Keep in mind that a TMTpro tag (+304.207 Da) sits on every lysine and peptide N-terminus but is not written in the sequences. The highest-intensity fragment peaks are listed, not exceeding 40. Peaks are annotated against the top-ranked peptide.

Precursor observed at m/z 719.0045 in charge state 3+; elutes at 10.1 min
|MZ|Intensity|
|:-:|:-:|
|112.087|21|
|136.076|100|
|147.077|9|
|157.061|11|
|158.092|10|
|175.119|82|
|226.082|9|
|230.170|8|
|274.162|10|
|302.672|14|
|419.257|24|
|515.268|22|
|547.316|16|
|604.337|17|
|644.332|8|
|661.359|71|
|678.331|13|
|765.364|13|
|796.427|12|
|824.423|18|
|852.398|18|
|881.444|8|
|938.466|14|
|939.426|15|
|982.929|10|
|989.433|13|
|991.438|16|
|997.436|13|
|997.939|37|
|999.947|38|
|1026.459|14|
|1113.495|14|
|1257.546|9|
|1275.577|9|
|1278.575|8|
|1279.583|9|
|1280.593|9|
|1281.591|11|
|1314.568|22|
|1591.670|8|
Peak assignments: y1 175.119 | b1 419.257 | b2 547.316 | b3 604.337 | b4 661.359 | b5 824.423 | b6 881.444 | b7 938.466 | y1-NH3 158.092 | y5-NH3 515.268 | y6-NH3 678.331 | y7-NH3 765.364 | y8-NH3 852.398 | y9-NH3 939.426 | y10-NH3 1026.459 | y11-NH3 1113.495 | y13-NH3 1257.546 | y14-NH3 1314.568 | y17-NH3 1591.670 | b4-NH3 644.332 | a5 796.427 | immonium R-NH3 112.087 | immonium Y 136.076
Possible sequences:
  NQGGYGGSSSSSSYGSGRR (90%)
Modifications: only the fixed ones
Monoisotopic mass: 2154.0011 Da
Mass error: -4.4 ppm
Matched intensity: 70%
Bond coverage: 8 of 18
Observed mass: 2153.992 Da
Stretches of unproven order: S8-R18

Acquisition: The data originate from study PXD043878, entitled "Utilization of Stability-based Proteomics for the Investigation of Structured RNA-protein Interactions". This one is from Homo sapiens. The sample: strain: LNCaP; material: nuclear lysate. Digest: trypsin. Setup: Orbitrap Exploris 480, HCD.